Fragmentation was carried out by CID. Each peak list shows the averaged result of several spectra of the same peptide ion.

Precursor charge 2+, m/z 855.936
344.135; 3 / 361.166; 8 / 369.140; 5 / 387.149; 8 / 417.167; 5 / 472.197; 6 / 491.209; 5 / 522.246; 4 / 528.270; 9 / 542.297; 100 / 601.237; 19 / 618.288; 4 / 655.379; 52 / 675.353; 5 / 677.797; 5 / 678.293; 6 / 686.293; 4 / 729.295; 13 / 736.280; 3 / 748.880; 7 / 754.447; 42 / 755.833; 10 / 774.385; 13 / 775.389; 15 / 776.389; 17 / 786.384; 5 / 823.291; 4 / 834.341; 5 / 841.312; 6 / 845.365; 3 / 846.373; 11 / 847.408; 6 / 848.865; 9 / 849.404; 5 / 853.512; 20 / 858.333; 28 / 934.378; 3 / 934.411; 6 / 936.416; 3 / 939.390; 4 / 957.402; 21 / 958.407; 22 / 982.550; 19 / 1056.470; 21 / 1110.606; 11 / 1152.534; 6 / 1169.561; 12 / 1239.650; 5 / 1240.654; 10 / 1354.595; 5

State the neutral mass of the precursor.
1709.857 Da; that is (m/z − 1.00728) times 2.

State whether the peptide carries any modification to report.
None to report.

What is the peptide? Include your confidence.
DVEQEQEVVLPNGVR
Reliability: 99%

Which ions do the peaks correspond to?
542.30 -> y5, 655.38 -> y6, 754.45 -> y7, 853.51 -> y8, 982.55 -> y9, 1110.61 -> y10, 1239.65 -> y11, 748.88 -> y13^2+, 472.20 -> b4, 601.24 -> b5, 729.30 -> b6, 858.33 -> b7, 957.40 -> b8, 1056.47 -> b9, 1169.56 -> b10, 675.35 -> y12-18^2+, 841.31 -> b7-17, 939.39 -> b8-18, 1152.53 -> b10-17, 847.41 -> precursor-17^2+, 369.14 -> internal EQE-18, 387.15 -> internal EQE, 958.41 -> b8 iso1

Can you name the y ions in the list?
y5, y6, y7, y8, y9, y10, y11 and y13.

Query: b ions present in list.
b4, b5, b6, b7, b8, b9 and b10.

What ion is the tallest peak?
m/z 542.297: y5, the last 5 residues (PNGVR), charge 1+.